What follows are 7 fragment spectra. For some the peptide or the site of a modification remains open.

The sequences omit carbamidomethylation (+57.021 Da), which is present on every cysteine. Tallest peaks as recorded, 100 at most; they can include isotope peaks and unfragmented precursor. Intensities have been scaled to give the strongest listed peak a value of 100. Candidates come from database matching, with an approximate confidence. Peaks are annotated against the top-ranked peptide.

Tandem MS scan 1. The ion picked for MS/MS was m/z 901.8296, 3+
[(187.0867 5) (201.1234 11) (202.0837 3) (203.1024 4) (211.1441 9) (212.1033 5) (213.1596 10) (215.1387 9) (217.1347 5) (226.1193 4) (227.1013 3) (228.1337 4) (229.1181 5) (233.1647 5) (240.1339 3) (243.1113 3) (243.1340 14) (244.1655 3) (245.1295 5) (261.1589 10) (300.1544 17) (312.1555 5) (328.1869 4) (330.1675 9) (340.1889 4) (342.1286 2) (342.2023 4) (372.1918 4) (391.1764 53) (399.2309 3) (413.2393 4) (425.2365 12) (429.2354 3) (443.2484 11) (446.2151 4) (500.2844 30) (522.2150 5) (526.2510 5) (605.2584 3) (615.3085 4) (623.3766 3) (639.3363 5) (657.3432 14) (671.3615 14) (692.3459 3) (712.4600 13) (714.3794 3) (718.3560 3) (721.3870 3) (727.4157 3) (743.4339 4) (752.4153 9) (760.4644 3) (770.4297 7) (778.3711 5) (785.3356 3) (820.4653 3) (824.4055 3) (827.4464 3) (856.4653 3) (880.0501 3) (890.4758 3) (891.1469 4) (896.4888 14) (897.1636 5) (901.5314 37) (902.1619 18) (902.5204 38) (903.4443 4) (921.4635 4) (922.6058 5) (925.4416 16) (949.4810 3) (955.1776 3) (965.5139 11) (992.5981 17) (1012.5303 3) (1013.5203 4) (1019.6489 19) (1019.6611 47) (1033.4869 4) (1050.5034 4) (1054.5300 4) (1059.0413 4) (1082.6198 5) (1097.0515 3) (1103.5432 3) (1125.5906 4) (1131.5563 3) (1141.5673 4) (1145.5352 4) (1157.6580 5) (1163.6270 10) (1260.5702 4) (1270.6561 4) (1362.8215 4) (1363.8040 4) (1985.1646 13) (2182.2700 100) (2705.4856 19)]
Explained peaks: 712.4600 is y6; 922.6058 is y8 +PL; 1019.6489 is y9 +P; 1362.8215 is y12 +TEL; 992.5981 is y18(2+); 2182.2700 is y20 +PT; 391.1764 is b3 +FGW; 522.2150 is b4 +M; 187.0867 is b2-H2O; 340.1889 is int(ELP)
Hits:
* FGWMPTPEGPLKTELPPLPIEILK | probable
Molecular formula: C130H203N27O33S | Error: -3.2 ppm | Explained intensity: 26% | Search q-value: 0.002

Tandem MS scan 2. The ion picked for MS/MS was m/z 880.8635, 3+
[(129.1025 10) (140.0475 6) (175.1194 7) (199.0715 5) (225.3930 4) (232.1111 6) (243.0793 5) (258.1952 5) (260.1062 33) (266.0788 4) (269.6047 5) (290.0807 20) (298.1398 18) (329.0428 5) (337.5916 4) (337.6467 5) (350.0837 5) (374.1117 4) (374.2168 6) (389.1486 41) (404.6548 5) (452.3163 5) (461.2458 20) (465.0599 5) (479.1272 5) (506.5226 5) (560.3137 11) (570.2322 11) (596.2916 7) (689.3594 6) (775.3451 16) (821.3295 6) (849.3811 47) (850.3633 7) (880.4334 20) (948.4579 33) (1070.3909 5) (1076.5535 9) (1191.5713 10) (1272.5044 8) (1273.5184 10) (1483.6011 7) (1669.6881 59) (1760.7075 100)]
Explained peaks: nothing assigned
Hits: unassigned

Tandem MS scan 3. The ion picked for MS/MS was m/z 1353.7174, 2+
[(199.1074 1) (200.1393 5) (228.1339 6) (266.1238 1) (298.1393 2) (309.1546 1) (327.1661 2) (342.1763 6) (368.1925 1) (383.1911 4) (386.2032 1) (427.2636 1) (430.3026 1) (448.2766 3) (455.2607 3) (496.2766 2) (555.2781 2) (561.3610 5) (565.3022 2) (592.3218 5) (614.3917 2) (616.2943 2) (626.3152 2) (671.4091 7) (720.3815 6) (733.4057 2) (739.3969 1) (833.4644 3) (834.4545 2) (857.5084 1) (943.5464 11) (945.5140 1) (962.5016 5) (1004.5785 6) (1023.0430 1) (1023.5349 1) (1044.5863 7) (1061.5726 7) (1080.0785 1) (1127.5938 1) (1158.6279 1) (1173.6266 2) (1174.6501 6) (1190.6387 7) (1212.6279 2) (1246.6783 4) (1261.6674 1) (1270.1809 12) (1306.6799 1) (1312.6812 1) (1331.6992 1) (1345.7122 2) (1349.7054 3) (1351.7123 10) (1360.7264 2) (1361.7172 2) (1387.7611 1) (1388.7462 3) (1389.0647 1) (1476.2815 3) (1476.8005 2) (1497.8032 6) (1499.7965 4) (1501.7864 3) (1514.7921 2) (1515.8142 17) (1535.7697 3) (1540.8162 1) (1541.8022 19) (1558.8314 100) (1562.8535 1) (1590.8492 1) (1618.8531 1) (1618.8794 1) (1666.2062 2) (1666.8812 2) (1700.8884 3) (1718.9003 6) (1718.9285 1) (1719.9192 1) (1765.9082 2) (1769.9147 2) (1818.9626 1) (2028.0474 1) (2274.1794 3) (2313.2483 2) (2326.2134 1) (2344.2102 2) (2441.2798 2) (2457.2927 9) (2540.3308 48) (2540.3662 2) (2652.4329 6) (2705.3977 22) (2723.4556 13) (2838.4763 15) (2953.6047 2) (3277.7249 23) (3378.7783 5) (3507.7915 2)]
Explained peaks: nothing assigned
Hits: no peptide assigned

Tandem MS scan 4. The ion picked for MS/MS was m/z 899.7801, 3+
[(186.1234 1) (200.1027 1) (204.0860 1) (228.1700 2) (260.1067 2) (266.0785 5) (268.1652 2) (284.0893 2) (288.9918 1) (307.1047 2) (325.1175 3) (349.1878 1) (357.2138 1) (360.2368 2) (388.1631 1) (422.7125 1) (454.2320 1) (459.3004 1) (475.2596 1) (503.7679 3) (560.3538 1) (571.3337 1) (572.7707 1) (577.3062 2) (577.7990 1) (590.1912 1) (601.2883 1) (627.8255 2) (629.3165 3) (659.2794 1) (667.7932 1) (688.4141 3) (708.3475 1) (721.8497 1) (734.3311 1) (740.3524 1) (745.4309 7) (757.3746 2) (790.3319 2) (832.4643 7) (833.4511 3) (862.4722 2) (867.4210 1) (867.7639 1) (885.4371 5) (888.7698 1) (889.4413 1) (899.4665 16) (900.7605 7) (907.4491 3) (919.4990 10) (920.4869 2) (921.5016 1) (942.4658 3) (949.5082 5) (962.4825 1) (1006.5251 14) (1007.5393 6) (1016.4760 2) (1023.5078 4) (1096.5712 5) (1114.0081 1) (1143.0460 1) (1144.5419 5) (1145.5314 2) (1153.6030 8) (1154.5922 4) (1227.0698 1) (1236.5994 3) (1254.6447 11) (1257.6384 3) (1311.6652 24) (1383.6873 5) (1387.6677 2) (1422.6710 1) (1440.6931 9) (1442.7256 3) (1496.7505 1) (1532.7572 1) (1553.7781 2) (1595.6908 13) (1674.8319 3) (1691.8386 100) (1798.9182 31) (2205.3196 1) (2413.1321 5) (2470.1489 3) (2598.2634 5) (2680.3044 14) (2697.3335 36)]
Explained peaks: nothing assigned
Hits: unknown

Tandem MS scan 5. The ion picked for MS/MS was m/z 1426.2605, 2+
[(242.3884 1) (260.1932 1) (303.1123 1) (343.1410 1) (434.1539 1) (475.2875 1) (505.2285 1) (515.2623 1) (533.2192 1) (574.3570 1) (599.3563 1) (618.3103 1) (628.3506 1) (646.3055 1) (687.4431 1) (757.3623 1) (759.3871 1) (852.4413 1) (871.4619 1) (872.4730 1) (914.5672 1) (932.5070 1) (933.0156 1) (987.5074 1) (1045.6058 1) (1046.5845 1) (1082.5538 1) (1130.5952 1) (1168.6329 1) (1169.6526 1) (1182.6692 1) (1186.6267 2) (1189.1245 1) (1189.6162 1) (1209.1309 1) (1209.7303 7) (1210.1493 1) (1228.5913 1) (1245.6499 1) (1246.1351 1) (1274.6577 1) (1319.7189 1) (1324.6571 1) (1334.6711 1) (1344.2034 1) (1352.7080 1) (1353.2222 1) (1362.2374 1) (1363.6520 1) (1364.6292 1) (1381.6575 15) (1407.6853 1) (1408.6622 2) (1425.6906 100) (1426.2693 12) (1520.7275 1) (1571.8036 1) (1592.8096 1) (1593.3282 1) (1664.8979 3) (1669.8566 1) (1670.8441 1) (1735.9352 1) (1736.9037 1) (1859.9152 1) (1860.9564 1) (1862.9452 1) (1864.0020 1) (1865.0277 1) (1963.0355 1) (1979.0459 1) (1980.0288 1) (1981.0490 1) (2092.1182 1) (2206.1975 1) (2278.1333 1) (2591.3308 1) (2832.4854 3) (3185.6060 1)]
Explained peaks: nothing assigned
Hits: unidentified

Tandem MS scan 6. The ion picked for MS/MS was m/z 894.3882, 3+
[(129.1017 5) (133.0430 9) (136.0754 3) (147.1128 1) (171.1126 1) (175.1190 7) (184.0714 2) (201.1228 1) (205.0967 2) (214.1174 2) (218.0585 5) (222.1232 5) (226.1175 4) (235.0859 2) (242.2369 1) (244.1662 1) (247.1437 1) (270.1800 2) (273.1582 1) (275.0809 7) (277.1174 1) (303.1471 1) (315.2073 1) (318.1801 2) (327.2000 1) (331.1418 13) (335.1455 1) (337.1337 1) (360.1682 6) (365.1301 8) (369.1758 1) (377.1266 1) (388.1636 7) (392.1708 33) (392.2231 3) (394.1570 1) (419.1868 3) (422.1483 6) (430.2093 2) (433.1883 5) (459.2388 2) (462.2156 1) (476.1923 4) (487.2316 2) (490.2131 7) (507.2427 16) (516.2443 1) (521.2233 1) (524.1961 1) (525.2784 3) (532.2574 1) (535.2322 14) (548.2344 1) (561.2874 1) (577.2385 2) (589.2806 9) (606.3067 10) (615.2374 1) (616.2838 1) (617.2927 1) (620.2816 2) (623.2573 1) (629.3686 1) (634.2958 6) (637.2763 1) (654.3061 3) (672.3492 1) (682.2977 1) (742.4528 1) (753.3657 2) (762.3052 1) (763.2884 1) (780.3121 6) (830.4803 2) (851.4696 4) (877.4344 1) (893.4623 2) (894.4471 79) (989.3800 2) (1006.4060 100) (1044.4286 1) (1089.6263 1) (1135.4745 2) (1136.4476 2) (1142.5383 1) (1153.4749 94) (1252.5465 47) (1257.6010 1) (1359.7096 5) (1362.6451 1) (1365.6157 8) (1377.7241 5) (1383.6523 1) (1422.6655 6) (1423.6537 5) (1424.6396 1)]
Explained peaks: nothing assigned
Hits: unidentified

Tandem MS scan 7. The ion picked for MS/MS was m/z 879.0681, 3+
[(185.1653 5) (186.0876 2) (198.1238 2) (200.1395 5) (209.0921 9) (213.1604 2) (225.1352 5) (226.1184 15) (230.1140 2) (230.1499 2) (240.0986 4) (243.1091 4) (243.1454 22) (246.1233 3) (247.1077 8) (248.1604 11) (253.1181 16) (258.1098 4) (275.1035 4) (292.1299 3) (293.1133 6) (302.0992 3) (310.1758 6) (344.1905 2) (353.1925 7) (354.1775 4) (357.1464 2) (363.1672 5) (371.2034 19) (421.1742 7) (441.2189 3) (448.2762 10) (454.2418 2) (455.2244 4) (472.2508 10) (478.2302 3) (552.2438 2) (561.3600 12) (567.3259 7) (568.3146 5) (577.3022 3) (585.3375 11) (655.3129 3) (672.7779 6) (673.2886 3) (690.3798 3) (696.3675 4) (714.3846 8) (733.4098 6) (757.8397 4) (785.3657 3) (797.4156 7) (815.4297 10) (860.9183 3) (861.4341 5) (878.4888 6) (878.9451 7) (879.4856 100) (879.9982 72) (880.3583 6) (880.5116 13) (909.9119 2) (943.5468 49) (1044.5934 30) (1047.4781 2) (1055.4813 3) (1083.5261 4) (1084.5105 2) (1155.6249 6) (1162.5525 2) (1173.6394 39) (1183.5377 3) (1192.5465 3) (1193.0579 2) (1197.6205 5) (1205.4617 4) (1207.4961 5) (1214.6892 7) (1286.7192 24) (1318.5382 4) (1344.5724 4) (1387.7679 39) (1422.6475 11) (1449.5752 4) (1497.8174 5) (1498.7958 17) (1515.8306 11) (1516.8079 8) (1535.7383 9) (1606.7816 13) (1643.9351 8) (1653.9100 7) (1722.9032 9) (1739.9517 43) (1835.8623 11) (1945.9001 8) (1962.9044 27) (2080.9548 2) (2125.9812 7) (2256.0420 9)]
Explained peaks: 815.4297 is y6; 472.2508 is y7(2+) +Q; 1962.9044 is y16; 1047.4781 is y17(2+) +M; 797.4156 is y6-H2O; 577.3022 is y9-H2O(2+)
Hits:
* NNIEAMMEGLCNSLDQSFKMFR | outside chance

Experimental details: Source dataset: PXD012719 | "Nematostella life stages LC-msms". In terms of species, the sample is from Nematostella vectensis. Digest: trypsin. Mass spectrometer: Q Exactive. Fragments with a clear isotope pattern were recalculated as singly charged ions.